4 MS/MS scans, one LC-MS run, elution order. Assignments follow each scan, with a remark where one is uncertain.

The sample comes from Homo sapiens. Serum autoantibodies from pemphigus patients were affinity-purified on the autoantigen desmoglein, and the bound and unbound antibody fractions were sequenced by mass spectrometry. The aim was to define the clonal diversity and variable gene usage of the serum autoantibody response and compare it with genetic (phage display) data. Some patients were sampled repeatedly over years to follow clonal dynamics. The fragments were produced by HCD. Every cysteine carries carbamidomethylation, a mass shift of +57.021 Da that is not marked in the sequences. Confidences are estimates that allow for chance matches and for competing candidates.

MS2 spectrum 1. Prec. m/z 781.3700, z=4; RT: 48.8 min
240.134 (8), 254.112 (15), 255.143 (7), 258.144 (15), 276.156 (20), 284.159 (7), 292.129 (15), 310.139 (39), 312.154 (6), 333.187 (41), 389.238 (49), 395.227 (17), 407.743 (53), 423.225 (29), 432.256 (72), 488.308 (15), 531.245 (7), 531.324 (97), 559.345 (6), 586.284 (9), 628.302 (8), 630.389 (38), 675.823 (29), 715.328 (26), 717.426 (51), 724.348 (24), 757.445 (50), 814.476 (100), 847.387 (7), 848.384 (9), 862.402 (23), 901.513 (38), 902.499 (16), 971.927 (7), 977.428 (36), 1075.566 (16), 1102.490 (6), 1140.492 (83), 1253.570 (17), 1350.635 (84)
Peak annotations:
y_8 814.476
y_5 531.324
y_4 432.256
y_8++ 407.743
y_7 717.426
y_3 333.187
y_9 901.513
y_6 630.389
y_11 1075.566
internal EK 258.144
internal EK-H2O 240.134
internal PSV 284.159
Best candidate: PDFNDNCPTAVLEKDAVCSSSPSVVVSAR picked at isotope +1
Probability: 0.85
PTMs: only the fixed ones
Protein's organism: Homo sapiens

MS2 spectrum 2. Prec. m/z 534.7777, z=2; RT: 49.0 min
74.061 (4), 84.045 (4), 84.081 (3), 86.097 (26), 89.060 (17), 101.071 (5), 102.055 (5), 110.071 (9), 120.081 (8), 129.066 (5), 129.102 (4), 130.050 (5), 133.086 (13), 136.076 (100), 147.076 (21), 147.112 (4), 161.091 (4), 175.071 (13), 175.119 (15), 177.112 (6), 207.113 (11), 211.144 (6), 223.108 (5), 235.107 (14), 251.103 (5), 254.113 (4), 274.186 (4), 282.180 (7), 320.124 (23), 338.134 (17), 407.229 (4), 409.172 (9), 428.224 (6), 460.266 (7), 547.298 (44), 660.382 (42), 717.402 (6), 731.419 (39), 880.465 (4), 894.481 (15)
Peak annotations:
imm Y 136.076
y_4 547.298
y_5 660.382
y_6 731.419
imm L/I 86.097
b_3-H2O 320.124
a_2 147.076
b_3 338.134
y_7 894.481
y_1 175.119
internal YA 235.107
b_2 175.071
internal YA-CO 207.113
b_4 409.172
y_3 460.266
internal SY-CO 223.108
internal SY 251.103
y_2 274.186
Best candidate: SSYAISWVR
Probability: 0.99
PTMs: none

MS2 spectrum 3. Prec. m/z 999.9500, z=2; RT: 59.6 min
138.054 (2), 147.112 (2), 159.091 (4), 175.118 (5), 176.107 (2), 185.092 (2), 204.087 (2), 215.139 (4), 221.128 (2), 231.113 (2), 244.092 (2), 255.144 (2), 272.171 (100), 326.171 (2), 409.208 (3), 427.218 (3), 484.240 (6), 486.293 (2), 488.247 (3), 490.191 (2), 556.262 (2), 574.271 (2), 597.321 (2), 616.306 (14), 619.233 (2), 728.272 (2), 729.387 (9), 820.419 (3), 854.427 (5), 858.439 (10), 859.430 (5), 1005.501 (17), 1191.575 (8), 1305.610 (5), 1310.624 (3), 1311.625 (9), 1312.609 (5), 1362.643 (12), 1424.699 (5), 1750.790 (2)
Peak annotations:
y_2 272.171
y_8 1005.501
y_5 616.306
y_11 1362.643
y_7 858.439
y_6 729.387
y_9 1191.575
y_1 175.118
y_10 1305.610
imm W 159.091
y_4 488.247
y_15 1750.790
a_2 221.128
b_5-H2O 490.191
b_2-H2O 231.113
b_6-H2O 619.233
y_2-NH3 255.144
Best candidate: FTSGN[+0.9840]EGNWFEIQTDPR
Probability: 0.55
Also possible: FTSGNEGNWFEIQTDPR picked at isotope +1 - 0.40
Deamidation and a 13C precursor both add about 1 Da.
Protein's organism: Homo sapiens

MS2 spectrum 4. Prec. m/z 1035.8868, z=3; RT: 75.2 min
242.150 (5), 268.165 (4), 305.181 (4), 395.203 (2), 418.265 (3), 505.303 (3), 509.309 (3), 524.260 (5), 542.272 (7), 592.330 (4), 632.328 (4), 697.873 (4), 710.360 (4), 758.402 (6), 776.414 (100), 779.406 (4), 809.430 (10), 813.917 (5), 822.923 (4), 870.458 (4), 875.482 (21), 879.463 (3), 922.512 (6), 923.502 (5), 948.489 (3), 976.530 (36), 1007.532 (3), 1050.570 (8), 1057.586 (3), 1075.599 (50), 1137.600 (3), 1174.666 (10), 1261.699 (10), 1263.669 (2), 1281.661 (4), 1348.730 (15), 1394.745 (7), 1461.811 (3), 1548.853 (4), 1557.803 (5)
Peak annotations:
y_8 776.414
y_11 1075.599
y_10 976.530
y_9 875.482
y_14 1348.730
b_8 809.430
y_13 1261.699
y_12 1174.666
b_10 1050.570
b_14 1394.745
b_5 542.272
b_9 922.512
y_8-H2O 758.402
b_15 1557.803
b_16-H2O++ 813.917
b_5-H2O 524.260
internal LQ 242.150
b_13-H2O++ 632.328
b_14++ 697.873
b_15++ 779.406
y_3 305.181
b_17-H2O++ 870.458
y_16 1548.853
internal PAV 268.165
y_6 592.330
b_16++ 822.923
b_7 710.360
b_13 1281.661
y_5 505.303
b_17++ 879.463
y_4 418.265
y_15 1461.811
y_11-H2O 1057.586
internal PAVLQ 509.309
b_11 1137.600
b_4 395.203
Best candidate: GVHTFPAVLQSSGLYSLSSVVTVPSSSLGTK
Probability: 0.99
PTMs: none
Protein's organism: Homo sapiens